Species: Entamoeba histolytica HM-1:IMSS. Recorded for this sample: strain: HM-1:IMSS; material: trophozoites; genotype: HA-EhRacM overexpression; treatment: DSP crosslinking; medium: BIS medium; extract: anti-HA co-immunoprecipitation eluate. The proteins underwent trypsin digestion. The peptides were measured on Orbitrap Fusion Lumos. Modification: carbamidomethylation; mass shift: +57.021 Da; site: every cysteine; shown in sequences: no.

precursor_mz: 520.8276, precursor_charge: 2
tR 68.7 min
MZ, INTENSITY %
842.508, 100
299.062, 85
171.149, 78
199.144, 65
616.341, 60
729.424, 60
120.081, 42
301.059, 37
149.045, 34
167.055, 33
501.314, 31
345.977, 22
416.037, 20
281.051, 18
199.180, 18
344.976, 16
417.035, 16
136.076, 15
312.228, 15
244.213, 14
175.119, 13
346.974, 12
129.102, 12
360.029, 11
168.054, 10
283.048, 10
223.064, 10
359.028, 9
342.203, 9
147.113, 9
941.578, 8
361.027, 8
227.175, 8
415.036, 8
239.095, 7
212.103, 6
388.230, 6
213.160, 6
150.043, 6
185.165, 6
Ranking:
1. VVLLDIVNR | 99%
Explained intensity: 51%; Backbone bonds with an ion: 7 of 8; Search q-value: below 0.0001; From protein: Pru domain-containing protein (EHI_095030, C4M4R6); Location: 194-202; Precursor neutral mass: 1039.641 Da; Residues whose order the peaks leave open: V7-N8
Labelled peaks: 842.508 is y7, 171.149 is a2, 199.144 is b2, 616.341 is y5, 729.424 is y6, 501.314 is y4, 199.180 is LL-CO internal, 312.228 is b3, 175.119 is y1, 342.203 is LLD internal, 941.578 is y8, 227.175 is LL internal, 388.230 is y3, 213.160 is VL internal, 185.165 is VL-CO internal